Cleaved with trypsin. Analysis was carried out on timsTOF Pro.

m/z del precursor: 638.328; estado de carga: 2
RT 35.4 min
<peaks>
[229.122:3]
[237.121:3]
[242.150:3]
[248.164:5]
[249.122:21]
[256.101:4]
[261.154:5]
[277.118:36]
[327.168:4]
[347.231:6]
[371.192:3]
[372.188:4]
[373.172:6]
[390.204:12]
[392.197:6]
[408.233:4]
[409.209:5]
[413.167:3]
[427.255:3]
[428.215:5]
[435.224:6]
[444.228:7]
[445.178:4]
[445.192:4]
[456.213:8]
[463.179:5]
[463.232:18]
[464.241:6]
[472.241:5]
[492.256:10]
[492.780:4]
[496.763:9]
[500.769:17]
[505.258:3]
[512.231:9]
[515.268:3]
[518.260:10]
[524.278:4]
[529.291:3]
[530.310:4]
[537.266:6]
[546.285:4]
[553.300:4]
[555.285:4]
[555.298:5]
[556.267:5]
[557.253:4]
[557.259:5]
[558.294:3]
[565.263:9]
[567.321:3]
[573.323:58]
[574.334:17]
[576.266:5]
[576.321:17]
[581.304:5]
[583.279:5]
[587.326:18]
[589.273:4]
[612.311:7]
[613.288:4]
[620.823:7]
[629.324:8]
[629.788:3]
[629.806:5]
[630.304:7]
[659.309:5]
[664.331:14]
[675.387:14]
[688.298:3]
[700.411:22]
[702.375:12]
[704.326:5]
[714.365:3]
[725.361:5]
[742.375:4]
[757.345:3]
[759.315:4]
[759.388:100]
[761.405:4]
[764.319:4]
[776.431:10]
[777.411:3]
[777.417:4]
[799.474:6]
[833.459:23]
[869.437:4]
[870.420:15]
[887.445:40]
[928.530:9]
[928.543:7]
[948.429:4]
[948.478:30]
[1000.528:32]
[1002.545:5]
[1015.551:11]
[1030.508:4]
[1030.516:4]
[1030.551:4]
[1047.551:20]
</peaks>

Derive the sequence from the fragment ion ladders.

Precursor m/z = 638.328, charge = 2+, neutral mass = 1274.641 Da.

The y ions, taken from the C-terminus, build up from water plus a proton (19.018):
y2 261.154: +242.136 = a gap, perhaps E + L/I, or K + N
y3 392.197: +131.043 = M
y4 463.232: +71.035 = A
y5 576.321: +113.089 = L/I
y6 675.387: +99.066 = V
y7 776.431: +101.044 = T
y8 833.459: +57.028 = G
y9 948.478: +115.019 = D
y10 1047.551: +99.073 = V
Between the last y ion and the whole peptide (MH+): 228.10 = a gap, perhaps D + L/I, or E + V, or M + P, or N + N

What the steps support is <228.10>VDGTVLAM<242.136>; they leave the rest open. Read L as L or I.

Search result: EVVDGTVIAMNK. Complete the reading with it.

Gap 228.10 -> EV (228.111)
Gap 242.136 -> NK (242.138)
Whole peptide: calculated 1274.654 Da, measured 1274.641.

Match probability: 0.90
Annotation: 261.154: y2, 392.197: y3, 463.232: y4, 576.321: y5, 675.387: y6, 776.431: y7, 833.459: y8, 948.478: y9, 1047.551: y10, 524.278: y10^2, 229.122: b2, 408.233: y8-18^2, 1030.516: y10-17, 515.268: y10-18^2, 583.279: b6-18, 629.324: parent-18^2
Apparently also in the isolation window: FELQGEPEVTK/2 at m/z 638.83, with 277.118: b2, 347.231: y3, 390.204: b3, 518.260: b4, 573.323: y5, 704.326: b6, 759.388: y7, 887.445: y8, 1000.528: y9